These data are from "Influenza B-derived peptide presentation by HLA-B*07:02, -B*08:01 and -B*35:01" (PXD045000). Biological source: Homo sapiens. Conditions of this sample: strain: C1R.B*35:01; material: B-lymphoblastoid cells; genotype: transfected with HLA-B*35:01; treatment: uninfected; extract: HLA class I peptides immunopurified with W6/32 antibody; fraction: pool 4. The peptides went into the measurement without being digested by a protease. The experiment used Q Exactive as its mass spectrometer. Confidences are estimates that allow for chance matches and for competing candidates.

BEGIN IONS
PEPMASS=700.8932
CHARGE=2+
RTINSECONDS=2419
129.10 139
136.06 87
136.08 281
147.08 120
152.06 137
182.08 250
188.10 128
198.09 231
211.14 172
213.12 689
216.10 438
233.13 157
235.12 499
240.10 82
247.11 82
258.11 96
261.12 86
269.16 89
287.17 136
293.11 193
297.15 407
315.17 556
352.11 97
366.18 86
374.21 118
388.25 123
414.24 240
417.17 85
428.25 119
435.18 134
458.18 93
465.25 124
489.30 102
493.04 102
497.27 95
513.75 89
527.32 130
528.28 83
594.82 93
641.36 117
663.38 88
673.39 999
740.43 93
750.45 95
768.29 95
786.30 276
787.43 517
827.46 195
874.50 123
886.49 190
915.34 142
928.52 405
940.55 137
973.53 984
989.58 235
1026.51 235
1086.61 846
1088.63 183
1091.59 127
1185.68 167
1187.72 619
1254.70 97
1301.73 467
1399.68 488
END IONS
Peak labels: 147.08 y1, 388.25 y3, 489.30 y4, 673.39 y6, 787.43 y7, 886.49 y8, 973.53 y9, 1086.61 y10, 1185.68 y11, 216.10 b2, 315.17 b3, 428.25 b4, 1254.70 b12, 198.09 b2-H2O, 297.15 b3-H2O, 497.27 b5-H2O, 188.10 a2, 287.17 a3, 414.24 int(ISVN), 527.32 int(PSTKL)
ID: NTVISVNPSTKLQ [0.99]
Elemental formula: C60H105N17O21
Matched intensity: 44%
Bonds covered: 9 of 12
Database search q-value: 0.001
Source protein: Vascular cell adhesion protein 1 (VCAM1, P19320)
Location: 225-237
Protein's organism: Homo sapiens
Measured neutral mass: 1399.772 Da
Order taken from the database: N1-T2, P8-S9, K11-L12